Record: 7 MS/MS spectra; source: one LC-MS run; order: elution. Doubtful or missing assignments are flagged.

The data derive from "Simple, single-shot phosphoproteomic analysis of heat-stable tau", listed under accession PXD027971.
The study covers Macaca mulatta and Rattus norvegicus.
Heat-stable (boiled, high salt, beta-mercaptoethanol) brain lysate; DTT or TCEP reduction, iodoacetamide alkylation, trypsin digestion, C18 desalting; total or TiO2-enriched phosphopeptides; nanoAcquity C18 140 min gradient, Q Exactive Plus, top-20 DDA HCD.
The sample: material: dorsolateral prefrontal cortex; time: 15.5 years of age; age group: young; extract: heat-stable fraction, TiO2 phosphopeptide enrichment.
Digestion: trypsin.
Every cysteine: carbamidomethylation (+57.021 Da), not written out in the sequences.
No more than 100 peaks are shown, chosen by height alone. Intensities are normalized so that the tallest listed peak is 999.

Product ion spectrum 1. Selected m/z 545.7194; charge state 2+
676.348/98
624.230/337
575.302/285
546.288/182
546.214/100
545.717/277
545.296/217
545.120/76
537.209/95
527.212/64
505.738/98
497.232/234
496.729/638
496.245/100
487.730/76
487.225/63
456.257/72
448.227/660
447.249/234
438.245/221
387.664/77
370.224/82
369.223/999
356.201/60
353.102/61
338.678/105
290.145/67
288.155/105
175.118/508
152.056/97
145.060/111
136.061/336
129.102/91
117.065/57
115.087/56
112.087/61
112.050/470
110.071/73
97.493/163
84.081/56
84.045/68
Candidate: SGGDTHS(ph)PPR - near certain
Modifications: phosphorylation on S7 | Mass error: +0.2 ppm | Precursor neutral mass: 1089.424 Da
Assignments:
* 110.071 = Imm-H
* 112.087 = Imm-R-NH3
* 117.065 = a2
* 145.060 = b2
* 175.118 = y1
* 288.155 = y5-H3PO4++
* 338.678 = y6-H3PO4++
* 369.223 = y3
* 370.224 = y3 isotope
* 387.664 = y6++
* 438.245 = y4-H3PO4
* 496.729 = prec-H3PO4++
* 497.232 = prec-H3PO4++ isotope
* 537.209 = prec-NH3++
* 545.717 = prec++
* 546.214 = prec++ isotope
* 575.302 = y5-H3PO4
* 624.230 = b7-H3PO4
* 676.348 = y6-H3PO4

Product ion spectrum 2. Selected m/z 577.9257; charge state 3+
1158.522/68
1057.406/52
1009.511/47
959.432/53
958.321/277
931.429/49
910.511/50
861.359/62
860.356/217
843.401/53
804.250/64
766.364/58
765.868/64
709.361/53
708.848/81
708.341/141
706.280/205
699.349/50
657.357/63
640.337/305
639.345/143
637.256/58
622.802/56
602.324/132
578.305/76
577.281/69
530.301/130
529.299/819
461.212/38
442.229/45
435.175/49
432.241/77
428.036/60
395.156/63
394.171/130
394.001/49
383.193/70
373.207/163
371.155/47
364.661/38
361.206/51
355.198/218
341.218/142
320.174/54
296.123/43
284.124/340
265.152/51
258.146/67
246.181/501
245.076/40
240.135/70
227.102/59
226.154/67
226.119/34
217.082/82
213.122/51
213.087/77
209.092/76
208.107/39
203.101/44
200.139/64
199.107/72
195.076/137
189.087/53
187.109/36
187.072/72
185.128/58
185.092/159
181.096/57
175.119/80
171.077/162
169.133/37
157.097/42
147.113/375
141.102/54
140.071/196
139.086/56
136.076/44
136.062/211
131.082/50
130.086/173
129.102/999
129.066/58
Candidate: ETGTEHS(ph)PGVQPADVK - toss-up / ET(ph)GTEHSPGVQPADVK - long shot / ETGT(ph)EHSPGVQPADVK - long shot
Precursor neutral mass: 1730.755 Da
Assignments for the leading candidate:
* 129.102 = y1-H2O
* 130.086 = y1-NH3
* 147.113 = y1
* 203.101 = a2
* 213.087 = b2-H2O
* 246.181 = y2
* 265.152 = y5++
* 284.124 = internal PAD
* 320.174 = y6-H2O++
* 361.206 = y3
* 371.155 = b4-H2O
* 383.193 = internal PADV
* 432.241 = y4
* 529.299 = y5
* 530.301 = y5 isotope
* 637.256 = b6-H2O
* 639.345 = y6-H2O
* 640.337 = y6-NH3
* 657.357 = y6
* 804.250 = b7-H2O
* 958.321 = b9-H2O
* 1057.406 = b10-H2O

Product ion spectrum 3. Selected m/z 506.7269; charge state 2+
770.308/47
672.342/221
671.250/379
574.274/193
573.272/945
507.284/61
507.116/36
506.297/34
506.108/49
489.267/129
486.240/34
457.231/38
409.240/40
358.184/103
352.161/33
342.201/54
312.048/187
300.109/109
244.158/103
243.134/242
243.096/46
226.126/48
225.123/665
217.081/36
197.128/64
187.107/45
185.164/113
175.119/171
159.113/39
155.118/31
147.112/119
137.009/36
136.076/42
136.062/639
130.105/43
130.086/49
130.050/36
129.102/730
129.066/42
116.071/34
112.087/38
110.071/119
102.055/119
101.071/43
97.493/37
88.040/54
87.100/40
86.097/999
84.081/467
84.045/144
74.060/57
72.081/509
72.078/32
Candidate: (ac)-SLVSQNS(ph)R - very likely
Modifications: acetylation on the N-terminus and phosphorylation on S7 | Mass error: +0.6 ppm | Precursor neutral mass: 1011.439 Da
Assignments:
* 72.081 = Imm-V
* 84.045 = Imm-Q-NH3
* 86.097 = Imm-L/I
* 87.100 = Imm-L/I isotope
* 101.071 = Imm-Q
* 102.055 = a1
* 112.087 = Imm-R-NH3
* 130.050 = b1
* 159.113 = internal VS-CO
* 175.119 = y1
* 187.107 = internal VS
* 225.123 = b2-H2O
* 226.126 = b2-H2O isotope
* 243.134 = b2
* 342.201 = b3
* 358.184 = y3-H3PO4
* 486.240 = y4-H3PO4
* 573.272 = y5-H3PO4
* 574.274 = y5-H3PO4 isotope
* 671.250 = y5
* 672.342 = y6-H3PO4

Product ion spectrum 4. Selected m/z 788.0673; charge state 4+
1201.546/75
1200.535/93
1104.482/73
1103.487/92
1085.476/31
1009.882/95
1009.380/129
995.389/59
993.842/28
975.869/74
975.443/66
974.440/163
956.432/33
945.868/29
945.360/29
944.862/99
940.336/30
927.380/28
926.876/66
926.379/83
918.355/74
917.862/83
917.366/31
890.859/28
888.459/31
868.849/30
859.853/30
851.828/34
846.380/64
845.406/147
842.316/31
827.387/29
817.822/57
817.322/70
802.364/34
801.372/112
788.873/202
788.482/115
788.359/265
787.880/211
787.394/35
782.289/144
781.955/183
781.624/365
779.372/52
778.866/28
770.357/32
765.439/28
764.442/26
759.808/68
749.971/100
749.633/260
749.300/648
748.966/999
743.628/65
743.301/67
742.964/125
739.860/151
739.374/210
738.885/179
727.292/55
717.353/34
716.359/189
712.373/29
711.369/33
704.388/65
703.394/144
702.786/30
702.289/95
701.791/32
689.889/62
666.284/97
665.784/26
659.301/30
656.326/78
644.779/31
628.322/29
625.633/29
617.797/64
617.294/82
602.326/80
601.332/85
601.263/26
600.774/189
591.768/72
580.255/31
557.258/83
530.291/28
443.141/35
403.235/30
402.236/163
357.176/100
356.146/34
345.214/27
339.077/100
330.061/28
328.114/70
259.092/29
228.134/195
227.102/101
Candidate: DPDDAS(ph)EAHGSSSREEAGAPEEEDAQGPTK - long shot / DPDDASEAHGS(ph)SSREEAGAPEEEDAQGPTK - long shot / DPDDASEAHGSSS(ph)REEAGAPEEEDAQGPTK - long shot / DPDDASEAHGSS(ph)SREEAGAPEEEDAQGPTK - long shot
Precursor neutral mass: 3148.240 Da
Assignments for the leading candidate:
* 328.114 = b3
* 345.214 = y3
* 356.146 = internal PEE
* 402.236 = y4
* 403.235 = y4 isotope
* 443.141 = b4
* 530.291 = y5
* 591.768 = y11-H2O++
* 600.774 = y11++
* 601.332 = y6
* 716.359 = y7
* 827.387 = y8-H2O
* 845.406 = y8
* 890.859 = b18-H3PO4++
* 926.379 = b19-H3PO4++
* 926.876 = b19-H3PO4++ isotope
* 927.380 = b19-H3PO4++ 2nd isotope
* 956.432 = y9-H2O
* 974.440 = y9
* 975.443 = y9 isotope
* 1085.476 = y10-H2O
* 1103.487 = y10
* 1104.482 = y10 isotope
* 1200.535 = y11
* 1201.546 = y11 isotope

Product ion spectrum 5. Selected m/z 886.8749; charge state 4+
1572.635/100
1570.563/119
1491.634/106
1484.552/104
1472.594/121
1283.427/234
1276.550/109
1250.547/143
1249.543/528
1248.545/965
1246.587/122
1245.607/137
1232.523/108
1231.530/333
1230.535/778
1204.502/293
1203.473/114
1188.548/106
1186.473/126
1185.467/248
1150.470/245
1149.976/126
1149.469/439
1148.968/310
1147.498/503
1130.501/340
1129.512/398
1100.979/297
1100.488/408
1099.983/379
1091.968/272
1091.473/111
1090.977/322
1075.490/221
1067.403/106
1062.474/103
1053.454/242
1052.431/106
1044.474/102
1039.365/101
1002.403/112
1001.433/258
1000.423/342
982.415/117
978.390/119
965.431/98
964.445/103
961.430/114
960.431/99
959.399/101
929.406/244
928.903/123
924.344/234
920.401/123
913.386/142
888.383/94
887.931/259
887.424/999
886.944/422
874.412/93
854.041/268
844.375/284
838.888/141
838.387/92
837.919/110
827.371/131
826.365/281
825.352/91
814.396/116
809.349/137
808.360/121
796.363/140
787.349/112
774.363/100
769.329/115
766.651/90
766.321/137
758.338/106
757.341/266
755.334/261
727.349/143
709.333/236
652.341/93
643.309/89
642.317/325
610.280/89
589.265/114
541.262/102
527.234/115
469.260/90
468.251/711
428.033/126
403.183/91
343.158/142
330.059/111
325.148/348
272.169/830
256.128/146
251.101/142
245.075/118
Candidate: GEGSSSLHASSFTPGTSPTSVSSLDEDS(ph)DSSPSHK - long shot / GEGSSSLHASSFTPGTSPTSVSS(ph)LDEDSDSSPSHK - long shot / GEGSSSLHASSFTPGTSPTSVS(ph)SLDEDSDSSPSHK - long shot / GEGSSSLHASSFTPGTSPTS(ph)VSSLDEDSDSSPSHK - long shot
Precursor neutral mass: 3543.470 Da
Assignments for the leading candidate:
* 245.075 = internal DE
* 256.128 = internal TPG
* 343.158 = internal PGTS
* 403.183 = internal SSLD
* 468.251 = y4
* 642.317 = y6
* 755.334 = b8
* 757.341 = y7
* 758.338 = y7 isotope
* 766.321 = y22+++
* 766.651 = y22+++ isotope
* 808.360 = b9-H2O
* 826.365 = b9
* 827.371 = b9 isotope
* 844.375 = b18++
* 913.386 = b10
* 924.344 = y8
* 928.903 = y18-H3PO4++
* 929.406 = b20-H2O++
* 982.415 = b11-H2O
* 1000.423 = b11
* 1001.433 = b11 isotope
* 1039.365 = y9
* 1099.983 = y22-H3PO4++
* 1100.488 = y22-H3PO4++ isotope
* 1147.498 = b12
* 1148.968 = y22++
* 1149.469 = y22++ isotope
* 1149.976 = y22++ 2nd isotope
* 1150.470 = y22++ 3rd isotope
* 1185.467 = y11-H3PO4
* 1186.473 = y11-H3PO4 isotope
* 1230.535 = b13-H2O
* 1231.530 = b13-H2O isotope
* 1232.523 = b13-H2O 2nd isotope
* 1248.545 = b13
* 1249.543 = b13 isotope
* 1250.547 = b13 2nd isotope
* 1283.427 = y11
* 1472.594 = y14-H3PO4
* 1570.563 = y14

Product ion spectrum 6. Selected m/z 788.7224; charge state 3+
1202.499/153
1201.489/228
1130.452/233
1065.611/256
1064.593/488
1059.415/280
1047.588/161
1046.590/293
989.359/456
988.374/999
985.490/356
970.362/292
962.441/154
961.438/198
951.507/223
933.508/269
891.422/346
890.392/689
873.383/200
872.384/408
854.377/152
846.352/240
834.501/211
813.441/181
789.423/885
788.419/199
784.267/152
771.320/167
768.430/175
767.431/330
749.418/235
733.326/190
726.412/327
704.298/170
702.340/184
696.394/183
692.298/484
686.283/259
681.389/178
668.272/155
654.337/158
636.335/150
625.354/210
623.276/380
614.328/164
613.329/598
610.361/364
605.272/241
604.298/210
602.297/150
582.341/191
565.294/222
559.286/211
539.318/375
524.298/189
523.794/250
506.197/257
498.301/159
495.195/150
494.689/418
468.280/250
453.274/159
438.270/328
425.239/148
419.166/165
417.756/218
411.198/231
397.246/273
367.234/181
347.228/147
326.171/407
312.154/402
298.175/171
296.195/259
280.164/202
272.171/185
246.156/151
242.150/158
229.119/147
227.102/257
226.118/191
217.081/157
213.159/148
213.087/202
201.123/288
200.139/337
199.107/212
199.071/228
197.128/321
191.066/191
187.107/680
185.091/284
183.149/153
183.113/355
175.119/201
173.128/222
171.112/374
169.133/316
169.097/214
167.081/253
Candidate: LSEPVVAAPSLVAAAPTS(ph)PDHSPA - near certain
Modifications: phosphorylation on S18 | Mass error: +1.8 ppm | Protein: CACN subunit beta associated regulatory protein (CBARP, A0A1D5QX20) | Protein positions: 729-752 | Precursor neutral mass: 2363.145 Da
Assignments:
* 169.097 = y2-H2O
* 173.128 = a2
* 183.113 = b2-H2O
* 187.107 = y2
* 201.123 = b2
* 242.150 = internal VAA
* 280.164 = internal PSL-H2O
* 296.195 = internal PVV
* 298.175 = internal PSL
* 312.154 = b3-H2O
* 326.171 = internal EPV
* 367.234 = internal PVVA
* 397.246 = internal PSLV
* 411.198 = y4
* 425.239 = internal EPVV
* 438.270 = internal PVVAA
* 468.280 = internal PSLVA
* 494.689 = y9++
* 495.195 = y9++ isotope
* 539.318 = internal PSLVAA
* 605.272 = y6-H2O
* 623.276 = y6
* 625.354 = b6
* 692.298 = y7-H3PO4
* 696.394 = b7
* 749.418 = b8-H2O
* 767.431 = b8
* 768.430 = b8 isotope
* 890.392 = y9-H3PO4
* 933.508 = b10-H2O
* 951.507 = b10
* 961.438 = y10-H3PO4
* 962.441 = y10-H3PO4 isotope
* 970.362 = y9-H2O
* 988.374 = y9
* 1046.590 = b11-H2O
* 1047.588 = b11-H2O isotope
* 1059.415 = y10
* 1064.593 = b11
* 1130.452 = y11
* 1201.489 = y12
* 1202.499 = y12 isotope

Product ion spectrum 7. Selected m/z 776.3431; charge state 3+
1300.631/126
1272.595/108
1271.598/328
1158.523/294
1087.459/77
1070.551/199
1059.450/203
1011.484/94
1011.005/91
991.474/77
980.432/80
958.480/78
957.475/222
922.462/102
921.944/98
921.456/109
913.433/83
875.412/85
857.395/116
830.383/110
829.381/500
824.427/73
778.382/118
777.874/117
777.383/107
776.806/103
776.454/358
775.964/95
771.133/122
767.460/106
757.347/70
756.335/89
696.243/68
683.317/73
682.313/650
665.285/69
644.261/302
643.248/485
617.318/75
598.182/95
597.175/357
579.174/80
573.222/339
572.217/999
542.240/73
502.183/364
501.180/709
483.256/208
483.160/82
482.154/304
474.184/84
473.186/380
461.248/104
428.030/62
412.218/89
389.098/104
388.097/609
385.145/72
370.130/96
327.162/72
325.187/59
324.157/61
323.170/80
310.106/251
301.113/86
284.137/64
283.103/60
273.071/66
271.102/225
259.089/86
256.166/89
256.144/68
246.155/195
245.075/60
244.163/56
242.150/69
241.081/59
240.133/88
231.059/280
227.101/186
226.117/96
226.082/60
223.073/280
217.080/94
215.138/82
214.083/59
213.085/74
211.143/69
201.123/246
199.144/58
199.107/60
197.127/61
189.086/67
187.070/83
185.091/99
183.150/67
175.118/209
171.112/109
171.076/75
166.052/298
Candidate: SGSSS(ph)PDSEITELKFPSINHD - toss-up / SGS(ph)SSPDSEITELKFPSINHD - long shot / SGSS(ph)SPDSEITELKFPSINHD - long shot / S(ph)GSSSPDSEITELKFPSINHD - long shot
Protein: CTP synthase (CTPS1, G7MGB6) | Protein positions: 571-591 | Precursor neutral mass: 2326.007 Da
Assignments for the leading candidate:
* 214.083 = b3-H2O
* 271.102 = y2
* 301.113 = b4-H2O
* 385.145 = y3
* 665.285 = y6-NH3
* 682.313 = y6
* 683.317 = y6 isotope
* 829.381 = y7
* 830.383 = y7 isotope
* 957.475 = y8
* 958.480 = y8 isotope
* 1070.551 = y9